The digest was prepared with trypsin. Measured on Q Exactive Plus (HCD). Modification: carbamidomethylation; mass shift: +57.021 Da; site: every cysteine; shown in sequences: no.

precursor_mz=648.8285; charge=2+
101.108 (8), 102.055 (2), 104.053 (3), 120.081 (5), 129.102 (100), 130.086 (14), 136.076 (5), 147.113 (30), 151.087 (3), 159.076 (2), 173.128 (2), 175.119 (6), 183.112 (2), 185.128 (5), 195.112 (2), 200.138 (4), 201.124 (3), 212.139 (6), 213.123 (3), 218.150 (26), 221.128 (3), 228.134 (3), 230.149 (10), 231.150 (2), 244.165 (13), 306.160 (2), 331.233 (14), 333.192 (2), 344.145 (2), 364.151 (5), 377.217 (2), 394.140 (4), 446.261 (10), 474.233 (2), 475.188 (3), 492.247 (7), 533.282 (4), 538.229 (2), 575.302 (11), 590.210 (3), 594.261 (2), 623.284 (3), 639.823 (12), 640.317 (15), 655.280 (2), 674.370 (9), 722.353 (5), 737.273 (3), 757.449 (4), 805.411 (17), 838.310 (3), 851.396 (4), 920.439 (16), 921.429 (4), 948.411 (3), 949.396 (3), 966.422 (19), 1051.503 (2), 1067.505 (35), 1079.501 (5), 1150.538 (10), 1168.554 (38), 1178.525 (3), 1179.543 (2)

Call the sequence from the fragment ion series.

The neutral mass calculated from the precursor m/z 648.8285 and charge 2+ is 1295.642 Da.

The y ions, taken from the C-terminus, build up from water plus a proton (19.018):
y1 147.113: +128.095 = K
y2 218.150: +71.037 = A
y3 331.233: +113.083 = L/I
y4 446.261: +115.028 = D
y5 575.302: +129.041 = E
y6 674.370: +99.068 = V
y7 805.411: +131.041 = M
y8 920.439: +115.028 = D
y9 1067.505: +147.066 = F
y10 1168.554: +101.049 = T
The last y ion falls 128.10 short of MH+, which corresponds to K

From a start of one proton (1.007), the b ions read from the N-terminal end:
b2 230.149: +229.142 = possibly K + T
b3 377.217: +147.068 = F
b4 492.247: +115.030 = D
b5 623.284: +131.037 = M
b6 722.353: +99.069 = V
b7 851.396: +129.043 = E
b8 966.422: +115.026 = D
b9 1079.501: +113.079 = L/I
b10 1150.538: +71.037 = A
The whole peptide (MH+ - H2O) lies 128.10 above the last b ion, matching K

Match = KTFDMVEDIAK, mass (calc.) = 1295.643 Da. These steps cannot tell L from I.

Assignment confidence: 99%
Peak assignments: 101.108 [a1] | 102.055 [imm E] | 104.053 [imm M] | 120.081 [imm F] | 129.102 [y1-H2O] | 130.086 [y1-NH3] | 147.113 [y1] | 185.128 [internal-IA] | 200.138 [y2-H2O] | 201.124 [y2-NH3] | 212.139 [b2-H2O] | 213.123 [b2-NH3] | 218.150 [y2] | 230.149 [b2] | 231.150 [b2 13C] | 331.233 [y3] | 344.145 [internal-VED] | 364.151 [internal-TFD] | 377.217 [b3] | 394.140 [internal-FDM] | 446.261 [y4] | 474.233 [b4-H2O] | 475.188 [internal-DMVE] | 492.247 [b4] | 575.302 [y5] | 623.284 [b5] | 639.823 [precursor-H2O++] | 640.317 [precursor-NH3++] | 674.370 [y6] | 722.353 [b6] | 805.411 [y7] | 851.396 [b7] | 920.439 [y8] | 948.411 [b8-H2O] | 949.396 [b8-NH3] | 966.422 [b8] | 1067.505 [y9] | 1079.501 [b9] | 1150.538 [b10] | 1168.554 [y10]